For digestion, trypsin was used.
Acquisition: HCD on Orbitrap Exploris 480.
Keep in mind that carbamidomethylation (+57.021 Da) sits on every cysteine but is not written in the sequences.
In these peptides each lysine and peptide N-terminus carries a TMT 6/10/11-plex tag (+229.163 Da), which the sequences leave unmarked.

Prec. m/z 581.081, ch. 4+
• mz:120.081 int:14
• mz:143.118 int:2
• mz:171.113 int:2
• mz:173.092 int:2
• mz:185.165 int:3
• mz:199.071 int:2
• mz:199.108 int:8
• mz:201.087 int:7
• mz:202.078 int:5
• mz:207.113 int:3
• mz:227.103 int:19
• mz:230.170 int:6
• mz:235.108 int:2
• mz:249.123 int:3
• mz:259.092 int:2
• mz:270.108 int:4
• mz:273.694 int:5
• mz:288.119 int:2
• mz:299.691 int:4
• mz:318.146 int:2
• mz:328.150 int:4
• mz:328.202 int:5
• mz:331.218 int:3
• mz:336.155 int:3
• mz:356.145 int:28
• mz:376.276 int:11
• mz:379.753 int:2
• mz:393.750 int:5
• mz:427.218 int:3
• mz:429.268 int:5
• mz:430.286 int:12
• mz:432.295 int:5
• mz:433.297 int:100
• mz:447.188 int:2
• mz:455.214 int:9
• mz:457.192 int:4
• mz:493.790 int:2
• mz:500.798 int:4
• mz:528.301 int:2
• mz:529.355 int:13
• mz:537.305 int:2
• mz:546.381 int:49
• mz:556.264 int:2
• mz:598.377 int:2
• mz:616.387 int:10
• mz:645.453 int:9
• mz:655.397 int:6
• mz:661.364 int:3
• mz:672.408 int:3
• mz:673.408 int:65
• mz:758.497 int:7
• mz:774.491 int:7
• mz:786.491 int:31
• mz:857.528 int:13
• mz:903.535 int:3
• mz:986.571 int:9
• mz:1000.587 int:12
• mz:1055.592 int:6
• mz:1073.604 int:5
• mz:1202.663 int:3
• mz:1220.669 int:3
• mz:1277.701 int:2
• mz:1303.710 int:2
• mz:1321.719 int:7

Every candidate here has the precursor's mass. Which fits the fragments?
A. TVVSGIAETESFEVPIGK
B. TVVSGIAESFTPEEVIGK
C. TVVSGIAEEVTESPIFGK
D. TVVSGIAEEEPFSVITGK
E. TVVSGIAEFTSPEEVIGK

Option: B; peptide: TVVSGIAESFTPEEVIGK.

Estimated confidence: confident
What each peak is: imm. F 120.081 | int GI-CO 143.118 | int GI 171.113 | int AE-CO 173.092 | int TP 199.108 | int AE 201.087 | int SF-CO 207.113 | int PE 227.103 | tag ion 230.170 | int SF 235.108 | int FT 249.123 | int EE 259.092 | int AES-H2O 270.108 | y3²⁺ 273.694 | int AES 288.119 | int SFT-H2O 318.146 | int TPE 328.150 | b1 331.218 | int SFT 336.155 | int PEE 356.145 | y1 376.276 | b2 430.286 | y2 433.297 | int PEEV 455.214 | int TPEE 457.192 | y7²⁺ 500.798 | b3 529.355 | y3 546.381 | b4-H2O 598.377 | b4 616.387 | y4 645.453 | b5-H2O 655.397 | b5 673.408 | a6 758.497 | y5 774.491 | b6 786.491 | b7 857.528 | y6 903.535 | b8 986.571 | y7 1000.587 | b9-H2O 1055.592 | b9 1073.604 | b10-H2O 1202.663 | b10 1220.669 | b11-H2O 1303.710 | b11 1321.719